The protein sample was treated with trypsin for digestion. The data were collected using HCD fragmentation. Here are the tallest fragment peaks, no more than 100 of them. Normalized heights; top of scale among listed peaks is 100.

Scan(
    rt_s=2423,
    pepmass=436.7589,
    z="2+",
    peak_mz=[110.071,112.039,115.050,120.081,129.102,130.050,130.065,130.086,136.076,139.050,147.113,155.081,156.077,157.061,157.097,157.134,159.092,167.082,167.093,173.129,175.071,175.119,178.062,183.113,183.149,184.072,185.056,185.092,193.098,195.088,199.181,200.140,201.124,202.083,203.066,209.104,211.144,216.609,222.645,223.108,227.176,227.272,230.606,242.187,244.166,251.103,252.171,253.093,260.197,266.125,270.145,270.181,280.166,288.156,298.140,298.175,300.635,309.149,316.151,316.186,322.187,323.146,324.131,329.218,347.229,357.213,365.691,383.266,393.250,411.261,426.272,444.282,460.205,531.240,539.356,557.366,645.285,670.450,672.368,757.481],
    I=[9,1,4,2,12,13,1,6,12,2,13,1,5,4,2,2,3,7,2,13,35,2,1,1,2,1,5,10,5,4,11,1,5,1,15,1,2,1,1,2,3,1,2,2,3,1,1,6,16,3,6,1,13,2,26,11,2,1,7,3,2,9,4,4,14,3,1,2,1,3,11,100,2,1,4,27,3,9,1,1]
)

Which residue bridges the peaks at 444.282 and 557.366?
The peaks are 113.084 apart, matching leucine or isoleucine (L/I) with residue mass 113.084.

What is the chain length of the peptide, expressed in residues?
Residue count: 8.

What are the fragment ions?
444.282 (y4), 175.071 (a2), 557.366 (y5), 298.140 (b3-H2O), 260.197 (y2), 203.066 (b2), 347.229 (y3), 147.113 (y1), 280.166 (internal IPS-H2O), 173.129 (internal SL-CO), 129.102 (y1-H2O), 298.175 (internal IPS), 426.272 (y4-H2O), 199.181 (internal LI-CO), 185.092 (internal PS), 670.450 (y6), 316.151 (b3), 167.082 (internal PS-H2O), 130.086 (y1-NH3), 201.124 (internal SL), 185.056 (b2-H2O), 539.356 (y5-H2O), 329.218 (y3-H2O), 411.261 (internal SLIP), 227.176 (internal LI), 157.097 (internal PS-CO), 242.187 (y2-H2O), 288.156 (a3), 183.149 (internal IP-CO), 211.144 (internal IP), 222.645 (y4 2+), 183.113 (internal SL-H2O), 270.181 (y5-H2O 2+), 757.481 (y7)

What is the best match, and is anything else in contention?
DSLIPSLK, probability 0.99

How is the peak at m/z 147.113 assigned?
m/z 147.113 is y1: the last residue (K), charge 1+.

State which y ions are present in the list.
y1, y2, y3, y4, y5, y6 and y7.

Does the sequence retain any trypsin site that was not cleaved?
Zero.